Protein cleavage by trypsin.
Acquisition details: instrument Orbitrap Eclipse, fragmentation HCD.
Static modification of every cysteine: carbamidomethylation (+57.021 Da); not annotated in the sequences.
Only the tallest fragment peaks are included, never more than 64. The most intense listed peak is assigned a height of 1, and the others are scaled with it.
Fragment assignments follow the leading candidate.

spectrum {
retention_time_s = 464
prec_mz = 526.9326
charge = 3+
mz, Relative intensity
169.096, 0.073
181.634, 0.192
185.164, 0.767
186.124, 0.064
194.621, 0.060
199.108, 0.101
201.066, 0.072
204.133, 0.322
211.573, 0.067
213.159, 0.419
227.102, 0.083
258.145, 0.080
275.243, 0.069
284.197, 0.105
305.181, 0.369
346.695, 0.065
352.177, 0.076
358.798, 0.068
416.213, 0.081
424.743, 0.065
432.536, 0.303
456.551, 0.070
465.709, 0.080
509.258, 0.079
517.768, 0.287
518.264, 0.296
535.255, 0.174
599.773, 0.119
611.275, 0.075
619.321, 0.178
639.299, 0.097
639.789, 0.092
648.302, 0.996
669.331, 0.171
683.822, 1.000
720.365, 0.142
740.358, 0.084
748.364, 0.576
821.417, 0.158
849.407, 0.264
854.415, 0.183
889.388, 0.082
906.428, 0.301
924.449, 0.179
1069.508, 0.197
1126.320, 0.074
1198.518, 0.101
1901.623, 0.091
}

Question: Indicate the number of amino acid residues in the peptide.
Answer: It has 14 residues.

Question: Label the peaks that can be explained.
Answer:
y12++ 683.822
y11++ 648.302
a2 185.164
b2 213.159
y11+++ 432.536
y9 1069.508
y7 854.415
y9++ 535.255
y5 669.331
y10++ 599.773
b3 284.197
int(PE-CO) 199.108
y11-H2O++ 639.299
y11-NH3++ 639.789
y13++ 740.358
int(PE) 227.102
y2-NH3 258.145
int(AP) 169.096

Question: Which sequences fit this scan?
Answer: VIAPESQGQHEQQK - confident, 99%